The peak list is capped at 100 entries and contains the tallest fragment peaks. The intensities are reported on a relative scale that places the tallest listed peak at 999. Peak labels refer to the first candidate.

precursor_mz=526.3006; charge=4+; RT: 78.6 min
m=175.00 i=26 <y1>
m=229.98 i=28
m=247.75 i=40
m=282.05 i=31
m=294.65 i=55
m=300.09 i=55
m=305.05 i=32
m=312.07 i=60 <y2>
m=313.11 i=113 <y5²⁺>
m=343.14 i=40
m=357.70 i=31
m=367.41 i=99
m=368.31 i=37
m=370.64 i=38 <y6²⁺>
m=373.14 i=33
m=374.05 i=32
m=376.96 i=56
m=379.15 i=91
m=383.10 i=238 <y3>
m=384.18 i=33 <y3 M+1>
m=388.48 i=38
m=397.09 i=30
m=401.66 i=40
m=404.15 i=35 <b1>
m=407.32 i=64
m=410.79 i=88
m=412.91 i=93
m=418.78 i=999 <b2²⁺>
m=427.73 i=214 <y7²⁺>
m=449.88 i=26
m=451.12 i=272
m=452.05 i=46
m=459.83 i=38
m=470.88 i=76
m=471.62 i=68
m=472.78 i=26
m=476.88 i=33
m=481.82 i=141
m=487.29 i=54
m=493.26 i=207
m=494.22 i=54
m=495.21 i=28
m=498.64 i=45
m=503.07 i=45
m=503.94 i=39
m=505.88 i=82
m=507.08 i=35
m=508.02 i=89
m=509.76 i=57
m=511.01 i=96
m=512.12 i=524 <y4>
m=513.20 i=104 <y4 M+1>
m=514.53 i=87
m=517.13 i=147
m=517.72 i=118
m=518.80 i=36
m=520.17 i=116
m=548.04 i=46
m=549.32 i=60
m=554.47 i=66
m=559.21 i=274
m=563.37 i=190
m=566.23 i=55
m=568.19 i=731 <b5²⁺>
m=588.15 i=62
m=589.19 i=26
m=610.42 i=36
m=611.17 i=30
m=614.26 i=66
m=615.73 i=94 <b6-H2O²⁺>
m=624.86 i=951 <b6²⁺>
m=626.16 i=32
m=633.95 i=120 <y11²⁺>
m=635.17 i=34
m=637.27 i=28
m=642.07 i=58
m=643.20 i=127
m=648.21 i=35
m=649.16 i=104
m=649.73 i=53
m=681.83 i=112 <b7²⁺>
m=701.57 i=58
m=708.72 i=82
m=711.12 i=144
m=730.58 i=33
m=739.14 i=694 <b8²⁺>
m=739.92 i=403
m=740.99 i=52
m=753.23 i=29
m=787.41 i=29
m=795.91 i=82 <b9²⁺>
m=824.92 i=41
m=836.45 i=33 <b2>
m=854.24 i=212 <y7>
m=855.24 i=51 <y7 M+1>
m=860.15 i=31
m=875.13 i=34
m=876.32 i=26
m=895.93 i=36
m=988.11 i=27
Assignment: (tmtpro)-VK(tmtpro)PDSINDLEAHR
Conf.: 0.99
PTMs: a TMTpro tag on the N-terminus and a TMTpro tag on K2
Monoisotopic mass: 2101.1777 Da
Precursor error: -2.1 ppm
Matched intensity: 50%
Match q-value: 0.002
Observed mass: 2101.173 Da

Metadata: The sample derives from Bacillus phage SPO1. Sample conditions: material: phage-infected cell lysate; extract: soluble protein after heat treatment (PISA); multiplexed conditions: buffer control, 3′3′-cGAMP 200 µM, 3′3′-cGG 200 µM; heat gradient 48–58 °C. The sample was digested using trypsin. Run on Orbitrap Eclipse, fragmented with CID. MS2 resolution: low (0.5 m/z tolerance).